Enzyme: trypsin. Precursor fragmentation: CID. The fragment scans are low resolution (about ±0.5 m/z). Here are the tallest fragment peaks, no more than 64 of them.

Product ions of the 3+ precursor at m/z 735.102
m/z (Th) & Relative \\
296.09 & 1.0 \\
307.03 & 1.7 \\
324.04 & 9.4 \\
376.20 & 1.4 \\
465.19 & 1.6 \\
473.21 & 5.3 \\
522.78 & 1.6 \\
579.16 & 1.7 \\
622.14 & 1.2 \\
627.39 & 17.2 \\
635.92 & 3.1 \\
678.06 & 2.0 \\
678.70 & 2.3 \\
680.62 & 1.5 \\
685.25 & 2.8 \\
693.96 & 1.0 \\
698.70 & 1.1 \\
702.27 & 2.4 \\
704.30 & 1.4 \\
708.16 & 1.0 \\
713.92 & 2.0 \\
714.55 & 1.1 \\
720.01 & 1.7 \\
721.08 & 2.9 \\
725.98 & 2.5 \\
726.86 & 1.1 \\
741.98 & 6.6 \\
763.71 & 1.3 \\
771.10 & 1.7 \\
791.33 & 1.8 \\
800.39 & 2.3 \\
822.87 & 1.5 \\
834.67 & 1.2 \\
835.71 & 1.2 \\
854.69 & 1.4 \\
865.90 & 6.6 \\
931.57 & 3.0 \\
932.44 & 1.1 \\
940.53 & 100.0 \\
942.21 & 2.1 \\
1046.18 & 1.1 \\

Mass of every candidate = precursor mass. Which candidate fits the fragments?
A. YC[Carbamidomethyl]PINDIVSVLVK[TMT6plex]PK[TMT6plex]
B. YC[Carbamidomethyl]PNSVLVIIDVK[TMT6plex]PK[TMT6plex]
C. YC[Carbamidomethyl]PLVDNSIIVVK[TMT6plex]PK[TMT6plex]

B
b and y ions matched: 9 for A, 16 for B and 7 for C.

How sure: 99%
Peak identities: 324.04: b2, 473.21: y2, 635.92: y7^2, 685.25: y8^2, 721.08: b6, 741.98: y9^2, 865.90: b13^2, 931.57: y13-18^2, 940.53: y13^2